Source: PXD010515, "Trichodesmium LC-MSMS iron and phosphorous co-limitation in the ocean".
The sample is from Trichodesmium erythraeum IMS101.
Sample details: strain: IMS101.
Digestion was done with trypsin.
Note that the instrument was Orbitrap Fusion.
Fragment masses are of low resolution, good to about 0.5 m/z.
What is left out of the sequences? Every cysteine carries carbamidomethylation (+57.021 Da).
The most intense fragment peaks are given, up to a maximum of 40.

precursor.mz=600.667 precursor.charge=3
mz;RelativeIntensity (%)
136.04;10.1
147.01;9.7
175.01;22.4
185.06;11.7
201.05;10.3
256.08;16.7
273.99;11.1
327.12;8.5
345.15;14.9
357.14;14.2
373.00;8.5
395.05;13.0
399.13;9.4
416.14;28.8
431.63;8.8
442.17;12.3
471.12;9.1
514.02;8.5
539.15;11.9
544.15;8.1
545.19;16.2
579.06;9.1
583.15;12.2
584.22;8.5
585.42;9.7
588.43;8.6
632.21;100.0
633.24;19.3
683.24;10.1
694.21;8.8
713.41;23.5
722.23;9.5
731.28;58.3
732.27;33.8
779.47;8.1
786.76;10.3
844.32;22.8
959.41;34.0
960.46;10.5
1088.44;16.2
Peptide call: SSVVLNIQDIVSEAAVR (confidence 99%)
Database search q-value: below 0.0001
From protein: Glycosyl transferase, group 1 (Tery_1522, Q115L8)
Protein's organism: Trichodesmium erythraeum
Observed mass: 1798.979 Da
Fragment annotation:
a2	147.01
y1 or b2	175.01
y2-H2O or b3-H2O	256.08
b3 or y2	273.99
y3-H2O	327.12
y3	345.15
b4	373.00
y4-NH3	399.13
y4	416.14
y9-H2O 2+	471.12
y10 2+	544.15
y5	545.19
b6-NH3	583.15
y6	632.21
y6 13C	633.24
b7	713.41
y7	731.28
y7 13C	732.27
y8	844.32
y9	959.41
y9 13C	960.46